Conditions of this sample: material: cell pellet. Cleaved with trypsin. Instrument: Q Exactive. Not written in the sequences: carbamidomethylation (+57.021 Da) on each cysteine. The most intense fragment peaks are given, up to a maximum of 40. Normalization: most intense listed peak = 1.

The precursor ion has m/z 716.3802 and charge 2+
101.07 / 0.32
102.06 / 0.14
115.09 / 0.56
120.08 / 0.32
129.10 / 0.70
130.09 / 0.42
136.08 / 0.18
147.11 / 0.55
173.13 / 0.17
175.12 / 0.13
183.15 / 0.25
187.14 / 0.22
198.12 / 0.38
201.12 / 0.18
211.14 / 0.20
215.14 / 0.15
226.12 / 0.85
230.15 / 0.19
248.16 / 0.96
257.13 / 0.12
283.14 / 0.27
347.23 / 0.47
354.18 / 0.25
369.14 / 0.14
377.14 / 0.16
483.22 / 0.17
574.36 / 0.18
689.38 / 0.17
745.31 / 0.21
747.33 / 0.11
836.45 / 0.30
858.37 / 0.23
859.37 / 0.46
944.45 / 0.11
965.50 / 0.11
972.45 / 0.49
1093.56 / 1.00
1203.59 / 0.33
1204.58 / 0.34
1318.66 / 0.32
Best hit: IPQGAEFDNIVTK [0.99]
Molecular formula: C64H102N16O21 | Error: +3.7 ppm | Share of listed intensity explained: 81% | Protein match: Bacterial repeat domain-containing protein (HMPREF9195_01529, A0AA87TEI9) | Position in protein: 551-563 | Observed mass: 1430.746 Da | Residues whose order the peaks leave open: G4-A5
Assigned peaks: 101.07: Q immonium, 102.06: E immonium, 120.08: F immonium, 129.10: y1-H2O, 130.09: y1-NH3, 147.11: y1, 173.13: internal-VT-CO, 183.15: a2, 198.12: internal-PQ-CO, 201.12: internal-VT, 211.14: b2, 226.12: internal-PQ, 230.15: y2-H2O, 248.16: y2, 257.13: internal-QGA, 283.14: internal-PQG, 347.23: y3, 354.18: internal-PQGA, 377.14: internal-FDN, 483.22: internal-PQGAE, 574.36: y5, 689.38: y6, 836.45: y7, 944.45: a9, 965.50: y8, 972.45: b9, 1093.56: y10, 1203.59: y11-H2O, 1204.58: y11-NH3, 1318.66: y12